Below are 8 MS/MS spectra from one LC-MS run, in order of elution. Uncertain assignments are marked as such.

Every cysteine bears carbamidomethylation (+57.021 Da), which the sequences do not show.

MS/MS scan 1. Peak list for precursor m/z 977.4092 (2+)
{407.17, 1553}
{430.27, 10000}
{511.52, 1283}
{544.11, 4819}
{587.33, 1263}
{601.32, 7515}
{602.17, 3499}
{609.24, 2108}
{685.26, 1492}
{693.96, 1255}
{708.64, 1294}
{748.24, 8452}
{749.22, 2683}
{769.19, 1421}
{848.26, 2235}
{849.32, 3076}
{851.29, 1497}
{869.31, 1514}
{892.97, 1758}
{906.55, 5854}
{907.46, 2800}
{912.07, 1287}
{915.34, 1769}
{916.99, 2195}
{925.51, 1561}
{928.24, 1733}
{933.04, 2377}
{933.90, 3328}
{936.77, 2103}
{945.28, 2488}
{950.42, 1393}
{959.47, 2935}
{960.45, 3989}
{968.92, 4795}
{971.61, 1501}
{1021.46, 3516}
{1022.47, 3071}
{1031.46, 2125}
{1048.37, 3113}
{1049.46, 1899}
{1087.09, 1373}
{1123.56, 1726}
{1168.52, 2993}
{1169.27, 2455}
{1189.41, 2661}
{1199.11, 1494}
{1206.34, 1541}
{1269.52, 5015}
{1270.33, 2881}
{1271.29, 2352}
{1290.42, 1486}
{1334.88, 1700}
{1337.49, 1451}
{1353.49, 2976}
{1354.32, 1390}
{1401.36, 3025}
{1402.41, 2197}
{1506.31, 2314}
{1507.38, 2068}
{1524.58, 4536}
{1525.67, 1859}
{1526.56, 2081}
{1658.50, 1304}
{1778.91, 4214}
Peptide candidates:
* MM[Oxidation]QFMTM[Oxidation]DGTFGNPASR (confidence 0.60)
* MMQFM[Oxidation]TM[Oxidation]DGTFGNPASR (confidence 0.30)
* M[Oxidation]MQFMTM[Oxidation]DGTFGNPASR (confidence 0.10)
The doubt is over which residue is modified.
Protein match: Cysteine desulfurase IscS (iscS, P0A6B9)
What each peak is (best match):
{407.17, 1553} = b3
{430.27, 10000} = y4
{511.52, 1283} = y10^2
{544.11, 4819} = y5
{587.33, 1263} = ?
{601.32, 7515} = y6
{602.17, 3499} = y6 isotope
{609.24, 2108} = ?
{685.26, 1492} = b5
{693.96, 1255} = ?
{708.64, 1294} = ?
{748.24, 8452} = y7
{749.22, 2683} = y7 isotope
{769.19, 1421} = b6-NH3
{848.26, 2235} = ?
{849.32, 3076} = y8
{851.29, 1497} = ?
{869.31, 1514} = ?
{892.97, 1758} = ?
{906.55, 5854} = y9
{907.46, 2800} = y9 isotope
{912.07, 1287} = y16^2
{915.34, 1769} = b7-H2O
{916.99, 2195} = ?
{925.51, 1561} = ?
{928.24, 1733} = ?
{933.04, 2377} = ?
{933.90, 3328} = ?
{936.77, 2103} = ?
{945.28, 2488} = ?
{950.42, 1393} = ?
{959.47, 2935} = ?
{960.45, 3989} = ?
{968.92, 4795} = ?
{971.61, 1501} = ?
{1021.46, 3516} = y10
{1022.47, 3071} = ?
{1031.46, 2125} = ?
{1048.37, 3113} = b8
{1049.46, 1899} = b8 isotope
{1087.09, 1373} = ?
{1123.56, 1726} = ?
{1168.52, 2993} = y11
{1169.27, 2455} = ?
{1189.41, 2661} = b10-NH3
{1199.11, 1494} = ?
{1206.34, 1541} = b10
{1269.52, 5015} = y12
{1270.33, 2881} = y12 isotope
{1271.29, 2352} = ?
{1290.42, 1486} = ?
{1334.88, 1700} = ?
{1337.49, 1451} = ?
{1353.49, 2976} = b11
{1354.32, 1390} = b11 isotope
{1401.36, 3025} = ?
{1402.41, 2197} = ?
{1506.31, 2314} = ?
{1507.38, 2068} = ?
{1524.58, 4536} = b13
{1525.67, 1859} = b13 isotope
{1526.56, 2081} = ?
{1658.50, 1304} = ?
{1778.91, 4214} = ?

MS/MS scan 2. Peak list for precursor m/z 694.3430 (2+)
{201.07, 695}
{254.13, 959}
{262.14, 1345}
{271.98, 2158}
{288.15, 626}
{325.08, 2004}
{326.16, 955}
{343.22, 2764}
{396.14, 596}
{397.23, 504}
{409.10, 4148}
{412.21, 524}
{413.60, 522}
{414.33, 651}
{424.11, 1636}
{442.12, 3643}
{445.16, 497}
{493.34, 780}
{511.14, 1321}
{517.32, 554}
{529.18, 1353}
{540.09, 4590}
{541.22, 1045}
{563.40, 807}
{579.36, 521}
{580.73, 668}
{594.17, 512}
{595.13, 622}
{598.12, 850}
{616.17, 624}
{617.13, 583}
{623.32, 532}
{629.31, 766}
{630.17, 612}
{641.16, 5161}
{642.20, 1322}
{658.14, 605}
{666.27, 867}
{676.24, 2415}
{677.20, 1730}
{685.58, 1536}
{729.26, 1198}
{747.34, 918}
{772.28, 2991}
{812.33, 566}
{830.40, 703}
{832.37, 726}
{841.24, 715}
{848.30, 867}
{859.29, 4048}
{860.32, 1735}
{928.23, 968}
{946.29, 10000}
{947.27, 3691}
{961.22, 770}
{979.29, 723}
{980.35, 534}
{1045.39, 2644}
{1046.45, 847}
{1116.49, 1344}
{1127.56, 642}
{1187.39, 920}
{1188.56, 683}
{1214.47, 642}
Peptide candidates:
* SLAAVSSMTMFSR (confidence 0.99)
Protein match: Probable lipid II flippase MurJ (murJ, P0AF17)
What each peak is:
{201.07, 695} = b2
{254.13, 959} = b3-H2O
{262.14, 1345} = y2
{271.98, 2158} = b3
{288.15, 626} = ?
{325.08, 2004} = b4-H2O
{326.16, 955} = ?
{343.22, 2764} = b4
{396.14, 596} = ?
{397.23, 504} = ?
{409.10, 4148} = y3
{412.21, 524} = ?
{413.60, 522} = ?
{414.33, 651} = ?
{424.11, 1636} = b5-H2O
{442.12, 3643} = b5
{445.16, 497} = ?
{493.34, 780} = ?
{511.14, 1321} = b6-H2O
{517.32, 554} = ?
{529.18, 1353} = b6
{540.09, 4590} = y4
{541.22, 1045} = y4 isotope
{563.40, 807} = ?
{579.36, 521} = ?
{580.73, 668} = ?
{594.17, 512} = y11^2
{595.13, 622} = ?
{598.12, 850} = b7-H2O
{616.17, 624} = b7
{617.13, 583} = ?
{623.32, 532} = y5-H2O
{629.31, 766} = ?
{630.17, 612} = ?
{641.16, 5161} = y5
{642.20, 1322} = y5 isotope
{658.14, 605} = ?
{666.27, 867} = ?
{676.24, 2415} = ?
{677.20, 1730} = ?
{685.58, 1536} = ?
{729.26, 1198} = b8-H2O
{747.34, 918} = b8
{772.28, 2991} = y6
{812.33, 566} = ?
{830.40, 703} = b9-H2O
{832.37, 726} = ?
{841.24, 715} = y7-H2O
{848.30, 867} = b9
{859.29, 4048} = y7
{860.32, 1735} = y7 isotope
{928.23, 968} = y8-H2O
{946.29, 10000} = y8
{947.27, 3691} = y8 isotope
{961.22, 770} = ?
{979.29, 723} = b10
{980.35, 534} = b10 isotope
{1045.39, 2644} = y9
{1046.45, 847} = y9 isotope
{1116.49, 1344} = y10
{1127.56, 642} = ?
{1187.39, 920} = y11
{1188.56, 683} = y11 isotope
{1214.47, 642} = ?

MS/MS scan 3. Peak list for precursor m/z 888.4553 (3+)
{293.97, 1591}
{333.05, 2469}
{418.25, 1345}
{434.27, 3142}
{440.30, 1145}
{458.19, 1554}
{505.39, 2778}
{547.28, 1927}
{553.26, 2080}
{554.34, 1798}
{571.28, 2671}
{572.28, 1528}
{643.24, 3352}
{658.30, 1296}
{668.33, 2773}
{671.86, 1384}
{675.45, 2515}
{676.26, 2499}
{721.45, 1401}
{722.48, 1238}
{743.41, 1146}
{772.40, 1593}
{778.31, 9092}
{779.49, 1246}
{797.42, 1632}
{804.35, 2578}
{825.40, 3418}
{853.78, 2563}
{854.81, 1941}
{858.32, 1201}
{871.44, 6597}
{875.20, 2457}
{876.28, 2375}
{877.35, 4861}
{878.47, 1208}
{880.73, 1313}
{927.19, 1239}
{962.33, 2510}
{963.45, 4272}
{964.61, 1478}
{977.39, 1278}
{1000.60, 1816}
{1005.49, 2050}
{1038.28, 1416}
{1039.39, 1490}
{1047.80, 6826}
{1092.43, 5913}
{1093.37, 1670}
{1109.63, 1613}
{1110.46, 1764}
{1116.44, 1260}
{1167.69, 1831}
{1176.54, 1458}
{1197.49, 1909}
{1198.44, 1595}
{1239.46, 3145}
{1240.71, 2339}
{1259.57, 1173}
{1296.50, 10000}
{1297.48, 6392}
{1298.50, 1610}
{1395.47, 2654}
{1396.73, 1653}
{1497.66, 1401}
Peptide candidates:
* TIQDLPGKWQAQTSFSAEQLTGEK (confidence 0.99)
Protein match: Alpha-2-macroglobulin (yfhM, P76578)
What each peak is:
{293.97, 1591} = ?
{333.05, 2469} = y3
{418.25, 1345} = ?
{434.27, 3142} = y4
{440.30, 1145} = ?
{458.19, 1554} = b4
{505.39, 2778} = ?
{547.28, 1927} = y5
{553.26, 2080} = b5-H2O
{554.34, 1798} = ?
{571.28, 2671} = b5
{572.28, 1528} = ?
{643.24, 3352} = ?
{658.30, 1296} = y6-NH3
{668.33, 2773} = b6
{671.86, 1384} = ?
{675.45, 2515} = y6
{676.26, 2499} = ?
{721.45, 1401} = ?
{722.48, 1238} = ?
{743.41, 1146} = ?
{772.40, 1593} = ?
{778.31, 9092} = b14^2
{779.49, 1246} = ?
{797.42, 1632} = ?
{804.35, 2578} = y7
{825.40, 3418} = a8
{853.78, 2563} = ?
{854.81, 1941} = ?
{858.32, 1201} = y8-NH3
{871.44, 6597} = ?
{875.20, 2457} = y8
{876.28, 2375} = ?
{877.35, 4861} = ?
{878.47, 1208} = ?
{880.73, 1313} = ?
{927.19, 1239} = ?
{962.33, 2510} = y9
{963.45, 4272} = ?
{964.61, 1478} = ?
{977.39, 1278} = ?
{1000.60, 1816} = ?
{1005.49, 2050} = ?
{1038.28, 1416} = ?
{1039.39, 1490} = b9
{1047.80, 6826} = ?
{1092.43, 5913} = ?
{1093.37, 1670} = ?
{1109.63, 1613} = y10
{1110.46, 1764} = ?
{1116.44, 1260} = ?
{1167.69, 1831} = b10
{1176.54, 1458} = ?
{1197.49, 1909} = ?
{1198.44, 1595} = ?
{1239.46, 3145} = ?
{1240.71, 2339} = ?
{1259.57, 1173} = b23^2
{1296.50, 10000} = ?
{1297.48, 6392} = ?
{1298.50, 1610} = ?
{1395.47, 2654} = ?
{1396.73, 1653} = ?
{1497.66, 1401} = ?

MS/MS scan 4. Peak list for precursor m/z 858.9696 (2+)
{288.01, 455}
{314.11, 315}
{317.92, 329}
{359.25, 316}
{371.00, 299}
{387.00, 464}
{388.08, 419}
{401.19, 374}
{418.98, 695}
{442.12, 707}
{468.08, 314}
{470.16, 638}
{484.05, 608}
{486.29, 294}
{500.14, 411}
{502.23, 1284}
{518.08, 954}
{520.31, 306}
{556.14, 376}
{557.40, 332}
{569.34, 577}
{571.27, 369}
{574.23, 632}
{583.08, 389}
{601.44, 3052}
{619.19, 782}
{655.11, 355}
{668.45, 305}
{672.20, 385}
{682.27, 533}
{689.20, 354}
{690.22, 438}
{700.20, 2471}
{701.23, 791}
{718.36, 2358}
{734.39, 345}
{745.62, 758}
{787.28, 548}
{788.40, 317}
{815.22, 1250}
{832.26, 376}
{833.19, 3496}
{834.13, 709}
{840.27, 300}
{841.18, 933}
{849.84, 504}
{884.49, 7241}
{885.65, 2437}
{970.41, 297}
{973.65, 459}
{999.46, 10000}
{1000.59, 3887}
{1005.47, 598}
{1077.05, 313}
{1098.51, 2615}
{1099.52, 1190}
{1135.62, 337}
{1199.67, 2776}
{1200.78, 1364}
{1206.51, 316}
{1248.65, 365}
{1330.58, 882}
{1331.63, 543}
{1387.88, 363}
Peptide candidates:
* VTGEMTVDPSVVTLLR (confidence 0.99)
Protein match: Lipophilic envelope-spanning tunnel protein B (letB, P76272)
What each peak is:
{288.01, 455} = y2
{314.11, 315} = ?
{317.92, 329} = ?
{359.25, 316} = ?
{371.00, 299} = ?
{387.00, 464} = b4
{388.08, 419} = ?
{401.19, 374} = y3
{418.98, 695} = ?
{442.12, 707} = ?
{468.08, 314} = ?
{470.16, 638} = ?
{484.05, 608} = ?
{486.29, 294} = ?
{500.14, 411} = ?
{502.23, 1284} = y4
{518.08, 954} = b5
{520.31, 306} = ?
{556.14, 376} = ?
{557.40, 332} = ?
{569.34, 577} = ?
{571.27, 369} = ?
{574.23, 632} = ?
{583.08, 389} = ?
{601.44, 3052} = y5
{619.19, 782} = b6
{655.11, 355} = ?
{668.45, 305} = ?
{672.20, 385} = ?
{682.27, 533} = y6-H2O
{689.20, 354} = ?
{690.22, 438} = a7
{700.20, 2471} = b7-H2O
{701.23, 791} = ?
{718.36, 2358} = b7
{734.39, 345} = ?
{745.62, 758} = ?
{787.28, 548} = y7
{788.40, 317} = y7 isotope
{815.22, 1250} = b8-H2O
{832.26, 376} = ?
{833.19, 3496} = b8
{834.13, 709} = b8 isotope
{840.27, 300} = ?
{841.18, 933} = ?
{849.84, 504} = parent-H2O^2
{884.49, 7241} = y8
{885.65, 2437} = y8 isotope
{970.41, 297} = ?
{973.65, 459} = ?
{999.46, 10000} = y9
{1000.59, 3887} = y9 isotope
{1005.47, 598} = ?
{1077.05, 313} = ?
{1098.51, 2615} = y10
{1099.52, 1190} = y10 isotope
{1135.62, 337} = ?
{1199.67, 2776} = y11
{1200.78, 1364} = y11 isotope
{1206.51, 316} = ?
{1248.65, 365} = ?
{1330.58, 882} = y12
{1331.63, 543} = y12 isotope
{1387.88, 363} = ?

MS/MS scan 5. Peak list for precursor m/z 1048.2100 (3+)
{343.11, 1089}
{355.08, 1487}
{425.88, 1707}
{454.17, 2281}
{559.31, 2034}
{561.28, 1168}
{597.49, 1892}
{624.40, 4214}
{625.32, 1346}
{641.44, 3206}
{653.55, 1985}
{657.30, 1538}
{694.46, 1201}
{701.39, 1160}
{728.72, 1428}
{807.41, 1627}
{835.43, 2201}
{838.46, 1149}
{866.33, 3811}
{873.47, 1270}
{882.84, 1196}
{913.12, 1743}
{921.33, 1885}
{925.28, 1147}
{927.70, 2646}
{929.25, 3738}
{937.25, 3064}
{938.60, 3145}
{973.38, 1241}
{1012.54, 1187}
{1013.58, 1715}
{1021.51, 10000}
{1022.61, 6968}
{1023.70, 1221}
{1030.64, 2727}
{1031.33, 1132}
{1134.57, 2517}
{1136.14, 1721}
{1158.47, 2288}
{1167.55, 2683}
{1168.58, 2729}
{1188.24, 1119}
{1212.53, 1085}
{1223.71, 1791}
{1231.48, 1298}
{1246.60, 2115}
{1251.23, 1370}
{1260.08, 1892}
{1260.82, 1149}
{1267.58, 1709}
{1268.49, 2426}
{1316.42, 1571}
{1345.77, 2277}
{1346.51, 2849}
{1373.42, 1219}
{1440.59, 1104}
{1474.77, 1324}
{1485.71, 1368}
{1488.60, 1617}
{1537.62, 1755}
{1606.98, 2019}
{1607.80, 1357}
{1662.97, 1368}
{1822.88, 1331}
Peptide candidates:
* APWVGITQDEAVAQNADNQLPGIISHIER (confidence 0.90)
Protein match: Transcriptional regulator ModE (modE, P0A9G9)
What each peak is:
{343.11, 1089} = ?
{355.08, 1487} = b3
{425.88, 1707} = ?
{454.17, 2281} = b4
{559.31, 2034} = ?
{561.28, 1168} = ?
{597.49, 1892} = ?
{624.40, 4214} = b6
{625.32, 1346} = b6 isotope
{641.44, 3206} = y5
{653.55, 1985} = ?
{657.30, 1538} = ?
{694.46, 1201} = ?
{701.39, 1160} = ?
{728.72, 1428} = ?
{807.41, 1627} = ?
{835.43, 2201} = b8-H2O
{838.46, 1149} = ?
{866.33, 3811} = ?
{873.47, 1270} = ?
{882.84, 1196} = ?
{913.12, 1743} = ?
{921.33, 1885} = ?
{925.28, 1147} = ?
{927.70, 2646} = ?
{929.25, 3738} = ?
{937.25, 3064} = ?
{938.60, 3145} = y17^2
{973.38, 1241} = ?
{1012.54, 1187} = ?
{1013.58, 1715} = ?
{1021.51, 10000} = y9
{1022.61, 6968} = y9 isotope
{1023.70, 1221} = ?
{1030.64, 2727} = ?
{1031.33, 1132} = ?
{1134.57, 2517} = y10
{1136.14, 1721} = ?
{1158.47, 2288} = ?
{1167.55, 2683} = ?
{1168.58, 2729} = b11
{1188.24, 1119} = ?
{1212.53, 1085} = ?
{1223.71, 1791} = ?
{1231.48, 1298} = ?
{1246.60, 2115} = ?
{1251.23, 1370} = ?
{1260.08, 1892} = y23^2
{1260.82, 1149} = ?
{1267.58, 1709} = b12
{1268.49, 2426} = ?
{1316.42, 1571} = ?
{1345.77, 2277} = ?
{1346.51, 2849} = ?
{1373.42, 1219} = ?
{1440.59, 1104} = ?
{1474.77, 1324} = y13-NH3
{1485.71, 1368} = ?
{1488.60, 1617} = ?
{1537.62, 1755} = ?
{1606.98, 2019} = ?
{1607.80, 1357} = ?
{1662.97, 1368} = ?
{1822.88, 1331} = ?

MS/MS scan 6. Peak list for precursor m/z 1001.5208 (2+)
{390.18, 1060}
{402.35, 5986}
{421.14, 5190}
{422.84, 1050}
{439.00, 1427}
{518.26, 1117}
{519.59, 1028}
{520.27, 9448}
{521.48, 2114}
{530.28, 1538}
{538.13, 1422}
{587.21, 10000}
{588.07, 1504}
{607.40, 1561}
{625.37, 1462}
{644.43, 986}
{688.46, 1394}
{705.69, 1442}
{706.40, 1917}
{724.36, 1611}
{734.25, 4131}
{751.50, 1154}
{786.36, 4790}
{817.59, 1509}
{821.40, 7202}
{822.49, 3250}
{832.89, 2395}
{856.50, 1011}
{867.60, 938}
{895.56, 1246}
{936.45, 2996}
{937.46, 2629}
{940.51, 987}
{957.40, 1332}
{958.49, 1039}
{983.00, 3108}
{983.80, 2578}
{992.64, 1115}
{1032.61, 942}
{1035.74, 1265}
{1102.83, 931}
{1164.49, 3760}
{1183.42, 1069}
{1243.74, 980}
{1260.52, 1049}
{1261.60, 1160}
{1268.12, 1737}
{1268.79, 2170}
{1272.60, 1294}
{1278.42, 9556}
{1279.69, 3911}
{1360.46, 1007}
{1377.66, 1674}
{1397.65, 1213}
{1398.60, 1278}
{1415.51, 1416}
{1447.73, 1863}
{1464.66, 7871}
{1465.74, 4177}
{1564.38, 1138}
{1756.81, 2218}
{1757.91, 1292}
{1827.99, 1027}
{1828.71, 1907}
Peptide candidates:
* [Gln->pyro-Glu]-QIITVSVNDLDSFGQGVAR (confidence 0.99)
Protein match: 23S rRNA (uracil(1939)-C(5))-methyltransferase RlmD (rlmD, Q8XED8)
What each peak is:
{390.18, 1060} = ?
{402.35, 5986} = y4
{421.14, 5190} = b4-H2O
{422.84, 1050} = ?
{439.00, 1427} = b4
{518.26, 1117} = ?
{519.59, 1028} = ?
{520.27, 9448} = b5-H2O
{521.48, 2114} = ?
{530.28, 1538} = y5
{538.13, 1422} = b5
{587.21, 10000} = y6
{588.07, 1504} = y6 isotope
{607.40, 1561} = b6-H2O
{625.37, 1462} = b6
{644.43, 986} = ?
{688.46, 1394} = ?
{705.69, 1442} = ?
{706.40, 1917} = b7-H2O
{724.36, 1611} = b7
{734.25, 4131} = y7
{751.50, 1154} = ?
{786.36, 4790} = ?
{817.59, 1509} = ?
{821.40, 7202} = y8
{822.49, 3250} = y8 isotope
{832.89, 2395} = y16^2
{856.50, 1011} = ?
{867.60, 938} = ?
{895.56, 1246} = ?
{936.45, 2996} = y9 or b9-NH3
{937.46, 2629} = ?
{940.51, 987} = ?
{957.40, 1332} = ?
{958.49, 1039} = ?
{983.00, 3108} = ?
{983.80, 2578} = ?
{992.64, 1115} = parent-H2O^2
{1032.61, 942} = ?
{1035.74, 1265} = ?
{1102.83, 931} = ?
{1164.49, 3760} = y11
{1183.42, 1069} = ?
{1243.74, 980} = ?
{1260.52, 1049} = y12-H2O
{1261.60, 1160} = y12-NH3
{1268.12, 1737} = ?
{1268.79, 2170} = b12
{1272.60, 1294} = ?
{1278.42, 9556} = y12
{1279.69, 3911} = ?
{1360.46, 1007} = ?
{1377.66, 1674} = y13
{1397.65, 1213} = b13-H2O
{1398.60, 1278} = b13-NH3
{1415.51, 1416} = b13
{1447.73, 1863} = ?
{1464.66, 7871} = y14
{1465.74, 4177} = y14 isotope
{1564.38, 1138} = ?
{1756.81, 2218} = b17
{1757.91, 1292} = b17 isotope
{1827.99, 1027} = b18
{1828.71, 1907} = ?

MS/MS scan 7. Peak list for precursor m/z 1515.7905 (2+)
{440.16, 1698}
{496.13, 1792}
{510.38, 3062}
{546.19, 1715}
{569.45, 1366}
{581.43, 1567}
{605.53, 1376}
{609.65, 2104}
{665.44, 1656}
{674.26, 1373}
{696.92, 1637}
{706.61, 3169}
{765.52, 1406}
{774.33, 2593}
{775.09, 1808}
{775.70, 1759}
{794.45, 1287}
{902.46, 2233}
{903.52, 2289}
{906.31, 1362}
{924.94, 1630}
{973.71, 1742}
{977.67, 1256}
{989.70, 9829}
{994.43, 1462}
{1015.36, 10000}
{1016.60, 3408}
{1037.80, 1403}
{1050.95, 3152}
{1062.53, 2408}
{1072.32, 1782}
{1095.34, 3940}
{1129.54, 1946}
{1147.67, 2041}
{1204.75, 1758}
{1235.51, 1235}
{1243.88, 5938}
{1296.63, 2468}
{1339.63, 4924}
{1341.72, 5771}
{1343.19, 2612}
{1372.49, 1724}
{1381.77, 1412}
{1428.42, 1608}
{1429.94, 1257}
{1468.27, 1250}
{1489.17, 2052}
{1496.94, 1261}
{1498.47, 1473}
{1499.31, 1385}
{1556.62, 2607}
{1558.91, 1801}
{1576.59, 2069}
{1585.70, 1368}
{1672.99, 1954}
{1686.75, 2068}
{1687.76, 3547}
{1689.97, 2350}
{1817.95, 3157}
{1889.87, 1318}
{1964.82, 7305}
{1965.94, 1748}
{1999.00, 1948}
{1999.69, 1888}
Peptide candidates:
* QSILALGEPGTFMTQDVNIIQTQIEQR (confidence 0.60)
What each peak is:
{440.16, 1698} = ?
{496.13, 1792} = b5-NH3
{510.38, 3062} = ?
{546.19, 1715} = ?
{569.45, 1366} = ?
{581.43, 1567} = ?
{605.53, 1376} = ?
{609.65, 2104} = ?
{665.44, 1656} = b7-H2O
{674.26, 1373} = ?
{696.92, 1637} = ?
{706.61, 3169} = ?
{765.52, 1406} = ?
{774.33, 2593} = y6
{775.09, 1808} = ?
{775.70, 1759} = ?
{794.45, 1287} = b8-H2O
{902.46, 2233} = y7
{903.52, 2289} = ?
{906.31, 1362} = ?
{924.94, 1630} = ?
{973.71, 1742} = y16-H2O^2
{977.67, 1256} = ?
{989.70, 9829} = ?
{994.43, 1462} = ?
{1015.36, 10000} = y8
{1016.60, 3408} = ?
{1037.80, 1403} = ?
{1050.95, 3152} = ?
{1062.53, 2408} = ?
{1072.32, 1782} = ?
{1095.34, 3940} = ?
{1129.54, 1946} = ?
{1147.67, 2041} = ?
{1204.75, 1758} = ?
{1235.51, 1235} = ?
{1243.88, 5938} = ?
{1296.63, 2468} = ?
{1339.63, 4924} = ?
{1341.72, 5771} = y11
{1343.19, 2612} = ?
{1372.49, 1724} = ?
{1381.77, 1412} = ?
{1428.42, 1608} = ?
{1429.94, 1257} = ?
{1468.27, 1250} = ?
{1489.17, 2052} = ?
{1496.94, 1261} = ?
{1498.47, 1473} = ?
{1499.31, 1385} = ?
{1556.62, 2607} = b15-H2O
{1558.91, 1801} = ?
{1576.59, 2069} = ?
{1585.70, 1368} = ?
{1672.99, 1954} = ?
{1686.75, 2068} = ?
{1687.76, 3547} = ?
{1689.97, 2350} = b16
{1817.95, 3157} = ?
{1889.87, 1318} = ?
{1964.82, 7305} = ?
{1965.94, 1748} = ?
{1999.00, 1948} = b19-NH3
{1999.69, 1888} = ?

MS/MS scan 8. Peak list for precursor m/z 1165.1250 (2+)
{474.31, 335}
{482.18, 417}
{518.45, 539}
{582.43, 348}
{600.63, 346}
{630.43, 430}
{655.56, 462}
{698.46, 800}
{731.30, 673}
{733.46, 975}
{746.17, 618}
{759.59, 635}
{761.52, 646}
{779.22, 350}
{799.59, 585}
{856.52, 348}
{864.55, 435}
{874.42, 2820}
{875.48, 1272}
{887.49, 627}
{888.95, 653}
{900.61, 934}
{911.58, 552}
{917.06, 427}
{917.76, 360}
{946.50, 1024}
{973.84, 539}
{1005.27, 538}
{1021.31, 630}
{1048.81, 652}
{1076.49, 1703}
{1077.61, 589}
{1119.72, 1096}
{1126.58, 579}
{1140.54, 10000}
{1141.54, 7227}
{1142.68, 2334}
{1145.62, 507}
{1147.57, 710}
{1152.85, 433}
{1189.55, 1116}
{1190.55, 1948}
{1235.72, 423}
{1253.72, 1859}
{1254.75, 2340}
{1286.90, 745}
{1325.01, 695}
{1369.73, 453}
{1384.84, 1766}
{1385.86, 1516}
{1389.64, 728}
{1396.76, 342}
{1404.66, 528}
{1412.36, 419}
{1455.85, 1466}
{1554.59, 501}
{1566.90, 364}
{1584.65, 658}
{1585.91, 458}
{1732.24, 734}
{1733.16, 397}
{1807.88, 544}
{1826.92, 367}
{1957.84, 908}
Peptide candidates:
* AMLPDAFQAMLPAPLASVASTVK (confidence 0.90)
Protein match: Protease 4 (sppA, P08395)
What each peak is:
{474.31, 335} = ?
{482.18, 417} = ?
{518.45, 539} = ?
{582.43, 348} = ?
{600.63, 346} = ?
{630.43, 430} = ?
{655.56, 462} = ?
{698.46, 800} = ?
{731.30, 673} = ?
{733.46, 975} = ?
{746.17, 618} = ?
{759.59, 635} = ?
{761.52, 646} = ?
{779.22, 350} = ?
{799.59, 585} = ?
{856.52, 348} = b8-H2O
{864.55, 435} = ?
{874.42, 2820} = b8
{875.48, 1272} = y9
{887.49, 627} = ?
{888.95, 653} = ?
{900.61, 934} = ?
{911.58, 552} = ?
{917.06, 427} = ?
{917.76, 360} = ?
{946.50, 1024} = ?
{973.84, 539} = ?
{1005.27, 538} = ?
{1021.31, 630} = ?
{1048.81, 652} = ?
{1076.49, 1703} = b10
{1077.61, 589} = b10 isotope
{1119.72, 1096} = ?
{1126.58, 579} = ?
{1140.54, 10000} = y12
{1141.54, 7227} = y12 isotope
{1142.68, 2334} = ?
{1145.62, 507} = ?
{1147.57, 710} = ?
{1152.85, 433} = ?
{1189.55, 1116} = b11
{1190.55, 1948} = ?
{1235.72, 423} = y13-H2O
{1253.72, 1859} = y13
{1254.75, 2340} = ?
{1286.90, 745} = ?
{1325.01, 695} = ?
{1369.73, 453} = ?
{1384.84, 1766} = y14
{1385.86, 1516} = y14 isotope
{1389.64, 728} = ?
{1396.76, 342} = ?
{1404.66, 528} = ?
{1412.36, 419} = ?
{1455.85, 1466} = y15
{1554.59, 501} = ?
{1566.90, 364} = y16-NH3
{1584.65, 658} = ?
{1585.91, 458} = ?
{1732.24, 734} = ?
{1733.16, 397} = ?
{1807.88, 544} = b18-NH3
{1826.92, 367} = ?
{1957.84, 908} = ?

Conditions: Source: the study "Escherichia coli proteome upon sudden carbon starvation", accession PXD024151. Organism of origin: Escherichia coli. The study compares the proteome of Escherichia coli in exponential growth in LB with cells that were suddenly shifted to carbon-free M9 salts for 4 hours. Each condition has two biological replicates, analysed label-free. Experimental condition: material: cells. The peptides come from proteins digested with trypsin. Fragmentation was carried out by CID, with LTQ Orbitrap Elite as the instrument. Fragment m/z values are accurate only to about 0.5.